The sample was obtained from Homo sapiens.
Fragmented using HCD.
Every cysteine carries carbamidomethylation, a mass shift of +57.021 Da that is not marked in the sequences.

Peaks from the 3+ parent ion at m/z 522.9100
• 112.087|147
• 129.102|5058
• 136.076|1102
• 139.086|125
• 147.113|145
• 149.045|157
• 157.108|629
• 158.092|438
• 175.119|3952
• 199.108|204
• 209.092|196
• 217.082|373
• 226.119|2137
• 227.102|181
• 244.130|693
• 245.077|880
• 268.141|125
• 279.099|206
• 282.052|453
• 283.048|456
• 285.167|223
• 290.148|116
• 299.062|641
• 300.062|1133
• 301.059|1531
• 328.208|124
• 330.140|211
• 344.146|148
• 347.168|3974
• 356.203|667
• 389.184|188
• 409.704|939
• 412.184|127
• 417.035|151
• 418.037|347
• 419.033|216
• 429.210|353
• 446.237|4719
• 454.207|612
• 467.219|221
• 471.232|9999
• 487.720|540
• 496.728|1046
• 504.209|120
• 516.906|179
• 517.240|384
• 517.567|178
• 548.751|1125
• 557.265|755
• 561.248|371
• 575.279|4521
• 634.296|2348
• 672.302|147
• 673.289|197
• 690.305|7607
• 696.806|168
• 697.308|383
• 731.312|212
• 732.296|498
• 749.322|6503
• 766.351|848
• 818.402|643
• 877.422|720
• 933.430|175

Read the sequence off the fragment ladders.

Precursor neutral mass is 1565.708 Da (m/z 522.9100, charge state 3+).

y ions: C-terminus first, starting mass water plus a proton (19.018):
y1 175.119: +156.101 = R
y2 290.148: +115.029 = D
y3 347.168: +57.020 = G
y4 446.237: +99.069 = V
y5 575.279: +129.042 = E
y6 690.305: +115.026 = D
y7 818.402: +128.097 = K
y8 933.430: +115.028 = D
Step from the final y ion to the whole peptide (MH+): 633.29 = a gap of unknown composition

The b ions, taken from the N-terminus, build up from a proton (1.007):
b2 285.167: +284.160 = tentatively Q + R, order unknown
b3 356.203: +71.036 = A
b4 471.232: +115.029 = D
b5 634.296: +163.064 = Y
b6 749.322: +115.026 = D
b7 877.422: +128.100 = K

Result: [284.160 Da]ADYDKDEVGDR, incomplete where a mass is shown.

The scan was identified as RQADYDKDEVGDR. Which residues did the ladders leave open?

RQ accounts for the 284.160 gap (calc. 284.160).
Its calculated mass is 1565.707 Da, and the precursor gives 1565.708.

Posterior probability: 0.99
Peak assignments: {"471.232": "b4", "690.305": "y6", "749.322": "b6", "446.237": "y4", "575.279": "y5", "347.168": "y3", "175.119": "y1", "634.296": "b5", "548.751": "y9²⁺", "136.076": "imm(Y)", "496.728": "b8²⁺", "409.704": "y7²⁺", "245.077": "internal DE", "557.265": "y5-H2O", "877.422": "b7", "244.130": "internal DK", "356.203": "b3", "818.402": "y7", "157.108": "y1-H2O", "454.207": "b4-NH3", "487.720": "b8-H2O²⁺", "732.296": "b6-NH3", "158.092": "y1-NH3", "517.240": "precursor-NH3³⁺", "217.082": "internal DE-CO", "561.248": "b9²⁺", "429.210": "y4-NH3", "285.167": "b2", "467.219": "y8²⁺", "731.312": "b6-H2O", "330.140": "y3-NH3", "279.099": "internal DY", "516.906": "precursor-H2O³⁺", "933.430": "y8", "696.806": "b12²⁺", "344.146": "internal DEV", "672.302": "y6-H2O", "112.087": "imm(R-NH3)", "268.141": "b2-NH3", "328.208": "a3", "290.148": "y2"}